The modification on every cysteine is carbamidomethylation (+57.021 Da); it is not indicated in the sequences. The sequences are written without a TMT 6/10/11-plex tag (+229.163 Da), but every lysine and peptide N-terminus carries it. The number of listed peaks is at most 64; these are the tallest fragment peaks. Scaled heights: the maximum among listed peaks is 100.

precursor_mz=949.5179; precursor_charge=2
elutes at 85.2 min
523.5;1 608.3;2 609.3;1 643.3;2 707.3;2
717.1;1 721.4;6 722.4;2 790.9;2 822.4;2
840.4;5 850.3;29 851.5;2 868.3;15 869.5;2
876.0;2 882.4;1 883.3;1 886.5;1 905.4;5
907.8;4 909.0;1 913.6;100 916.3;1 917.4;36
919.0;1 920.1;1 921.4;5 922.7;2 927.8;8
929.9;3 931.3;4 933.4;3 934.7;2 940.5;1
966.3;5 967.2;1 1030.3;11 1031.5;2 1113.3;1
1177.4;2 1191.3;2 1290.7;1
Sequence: NTYIFPPEPSM[Oxidation]K
Estimated probability: 0.90
Formula: C82[13C]8H138N16[15N]2O24S
Theoretical neutral mass: 1897.0061 Da
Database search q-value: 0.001
Source protein: Methylmalonyl-CoA mutase, mitochondrial (MMUT, P22033)
Taxon: Homo sapiens
Measured neutral mass: 1897.021 Da
Stretches of unproven order: N1-I4, P7-E8, P9-K12
Ions assigned: 707.3 (y4), 721.4 (b4), 722.4 (b4 M+1), 840.4 (a5), 850.3 (b5-H2O), 868.3 (b5), 869.5 (b5 M+1), 933.4 (y6), 1030.3 (y7), 1031.5 (y7 M+1), 1177.4 (y8), 1191.3 (b8)

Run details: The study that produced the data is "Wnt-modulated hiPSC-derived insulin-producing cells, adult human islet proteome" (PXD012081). Species: Homo sapiens. Recorded for this sample: run type: fraction series; material: hiPSC-derived pancreatic endocrine cells and adult pancreatic islets (mixed in TMT pool); extract: basic pH reversed-phase peptide fraction. Protease for the digest: trypsin. Acquisition details: instrument Orbitrap Fusion, fragmentation CID. MS2 resolution: low (0.5 m/z tolerance).